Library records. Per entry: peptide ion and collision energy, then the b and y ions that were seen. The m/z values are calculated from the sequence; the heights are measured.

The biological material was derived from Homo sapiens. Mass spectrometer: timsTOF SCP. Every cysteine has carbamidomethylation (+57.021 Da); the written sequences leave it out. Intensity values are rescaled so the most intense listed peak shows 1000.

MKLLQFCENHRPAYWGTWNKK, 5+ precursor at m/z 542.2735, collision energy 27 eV
260.143	1000 (b(2))
373.227	316 (b(3))
389.251	790 (y(3))
575.330	908 (y(4))
614.369	368 (b(5))
733.399	474 (y(6))
813.406	803 (b(13)++)
1050.511	290 (b(8))

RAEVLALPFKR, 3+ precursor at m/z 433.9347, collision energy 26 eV
357.188	742 (b(3))
450.282	269 (y(3))
456.257	215 (b(4))
547.335	1000 (y(4))
640.378	97 (b(6))
731.456	473 (y(6))

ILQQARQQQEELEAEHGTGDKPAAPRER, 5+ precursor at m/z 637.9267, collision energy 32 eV
398.725	1000 (y(7)++)
462.772	713 (y(8)++)
547.807	635 (b(9)++)
557.315	356 (y(4))
599.320	504 (y(11)++)
612.328	678 (b(10)++)
627.831	174 (y(12)++)
628.353	348 (y(5))
676.849	774 (b(11)++)
696.361	887 (y(13)++)
699.390	678 (y(6))
760.882	374 (y(14)++)
796.400	443 (y(15)++)
796.442	504 (y(7))
860.922	365 (y(16)++)
917.464	469 (y(17)++)
966.548	244 (b(8))
981.985	478 (y(18)++)

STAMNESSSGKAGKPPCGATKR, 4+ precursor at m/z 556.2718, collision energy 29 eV
391.165	114 (b(4))
395.205	299 (y(7)++)
404.262	229 (y(3))
443.732	1000 (y(8)++)
532.320	284 (y(5))
571.809	264 (y(11)++)
707.883	219 (y(14)++)
789.404	557 (y(7))
794.915	323 (y(16)++)
859.436	398 (y(17)++)
886.456	224 (y(8))
916.458	194 (y(18)++)
1071.573	114 (y(10))
1142.610	164 (y(11))

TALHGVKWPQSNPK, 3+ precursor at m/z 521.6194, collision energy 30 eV
244.166	544 (y(2))
287.153	435 (y(5)++)
290.166	490 (b(6)++)
335.680	340 (y(6)++)
358.208	320 (y(3))
423.235	463 (b(4))
445.241	401 (y(4))
447.253	326 (b(8)++)
480.257	912 (b(5))
492.767	170 (y(8)++)
559.809	1000 (b(10)++)
570.812	442 (y(10)++)
573.299	524 (y(5))
579.325	395 (b(6))
603.325	538 (b(11)++)
639.341	463 (y(11)++)
670.352	503 (y(6))
695.883	313 (y(12)++)
707.420	279 (b(7))
731.402	259 (y(13)++)
856.431	340 (y(7))
893.499	320 (b(8))
1083.595	143 (y(9))

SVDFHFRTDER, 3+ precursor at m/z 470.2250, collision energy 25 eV
304.162	960 (y(2))
412.206	987 (y(6)++)
480.736	921 (y(7)++)
520.236	526 (y(4))
554.270	421 (y(8)++)
611.784	1000 (y(9)++)
661.318	658 (y(10)++)

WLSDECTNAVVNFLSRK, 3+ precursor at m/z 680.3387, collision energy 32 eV
300.171	378 (b(2))
303.214	277 (y(2))
382.724	333 (y(6)++)
387.203	203 (b(3))
390.246	158 (y(3))
432.259	215 (y(7)++)
502.230	328 (b(4))
503.330	198 (y(4))
517.311	311 (y(9)++)
624.857	288 (y(11)++)
631.272	249 (b(5))
650.398	243 (y(5))
704.872	384 (y(12)++)
764.441	311 (y(6))
769.393	192 (y(13)++)
826.907	350 (y(14)++)
863.510	401 (y(7))
870.423	1000 (y(15)++)
892.351	209 (b(7))
926.965	401 (y(16)++)
962.578	51 (y(8))
1033.615	158 (y(9))
1248.706	186 (y(11))

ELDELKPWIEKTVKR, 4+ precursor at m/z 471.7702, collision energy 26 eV
358.161	421 (b(3))
380.737	937 (y(6)++)
402.282	547 (y(3))
437.279	1000 (y(7)++)
503.330	1000 (y(4))
530.319	116 (y(8)++)
578.846	716 (y(9)++)
631.425	505 (y(5))
642.893	621 (y(10)++)
760.468	211 (y(6))
763.956	695 (y(12)++)
873.552	484 (y(7))
1124.599	463 (b(9))
1156.684	600 (y(9))

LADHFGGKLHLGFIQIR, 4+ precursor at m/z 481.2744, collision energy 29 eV
288.203	473 (y(2))
413.714	598 (b(8)++)
416.262	464 (y(3))
437.214	330 (b(4))
492.293	643 (y(8)++)
529.346	1000 (y(4))
538.785	598 (b(10)++)
584.283	554 (b(5))
595.327	170 (b(11)++)
623.838	554 (b(12)++)
669.904	491 (y(12)++)
676.414	643 (y(5))
697.372	393 (b(13)++)
733.436	598 (y(6))
743.438	393 (y(13)++)
846.520	839 (y(7))

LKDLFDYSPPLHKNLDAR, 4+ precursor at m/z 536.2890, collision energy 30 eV
246.156	588 (y(2))
357.213	308 (b(3))
358.706	597 (y(6)++)
361.183	45 (y(3))
427.236	683 (y(7)++)
470.297	86 (b(4))
474.267	335 (y(4))
483.778	308 (y(8)++)
491.748	335 (b(8)++)
532.304	335 (y(9)++)
580.830	1000 (y(10)++)
588.310	362 (y(5))
617.366	172 (b(5))
624.346	344 (y(11)++)
705.878	240 (y(12)++)
716.405	321 (y(6))
732.393	258 (b(6))
836.926	290 (y(14)++)
853.464	271 (y(7))
895.456	91 (b(7))
966.548	163 (y(8))

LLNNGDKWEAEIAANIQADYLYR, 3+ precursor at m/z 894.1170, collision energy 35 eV
338.182	472 (y(2))
341.218	62 (b(3))
451.266	153 (y(3))
464.730	806 (y(7)++)
471.246	69 (b(8)++)
521.272	375 (y(8)++)
571.285	417 (b(10)++)
578.293	375 (y(9)++)
613.812	375 (y(10)++)
614.330	153 (y(4))
627.310	562 (b(6))
635.807	590 (b(11)++)
649.330	410 (y(11)++)
692.349	958 (b(12)++)
705.872	646 (y(12)++)
727.867	326 (b(13)++)
729.357	354 (y(5))
755.405	264 (b(7))
763.386	375 (b(14)++)
770.394	292 (y(13)++)
800.394	1000 (y(6))
805.912	417 (y(14)++)
820.407	743 (b(15)++)
876.949	90 (b(16)++)
928.452	868 (y(7))
940.979	382 (b(17)++)
941.484	562 (b(8))
1034.011	354 (b(19)++)
1041.536	625 (y(8))
1155.579	451 (y(9))
1270.606	250 (b(11))
1297.654	326 (y(11))
1525.765	354 (b(14))

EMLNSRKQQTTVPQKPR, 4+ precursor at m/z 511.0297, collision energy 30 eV
261.090	156 (b(2))
272.172	316 (y(2))
313.193	263 (y(5)++)
362.727	190 (y(6)++)
374.174	81 (b(3))
400.267	130 (y(3))
463.775	158 (y(8)++)
527.804	94 (y(9)++)
528.325	306 (y(4))
558.285	132 (b(9)++)
575.249	118 (b(5))
608.809	120 (b(10)++)
625.378	1000 (y(5))
724.446	113 (y(6))
731.350	103 (b(6))
825.494	117 (y(7))
834.469	70 (y(14)++)
926.542	66 (y(8))

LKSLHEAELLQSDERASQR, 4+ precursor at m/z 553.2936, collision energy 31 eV
303.178	389 (y(2))
373.699	1000 (y(6)++)
390.210	602 (y(3))
390.224	574 (b(7)++)
442.302	398 (b(4))
461.247	167 (y(4))
474.728	417 (y(8)++)
538.758	444 (y(9)++)
595.300	417 (y(10)++)
651.842	509 (y(11)++)
751.882	593 (y(13)++)
797.410	824 (b(14)++)
816.403	685 (y(14)++)
948.449	213 (y(8))
984.990	83 (y(17)++)
1021.568	602 (b(9))

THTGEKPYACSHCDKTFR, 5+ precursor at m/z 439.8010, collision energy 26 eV
239.114	859 (b(2))
322.187	295 (y(2))
340.162	423 (b(3))
376.190	523 (b(7)++)
397.183	477 (b(4))
413.697	221 (y(6)++)
423.235	953 (y(3))
482.227	1000 (y(7)++)
525.743	523 (y(8)++)
526.226	362 (b(5))
551.330	477 (y(4))
605.758	356 (y(9)++)
641.277	510 (y(10)++)
654.321	342 (b(6))
666.357	678 (y(5))
722.808	477 (y(11)++)
771.335	671 (y(12)++)
826.388	329 (y(6))
963.447	309 (y(7))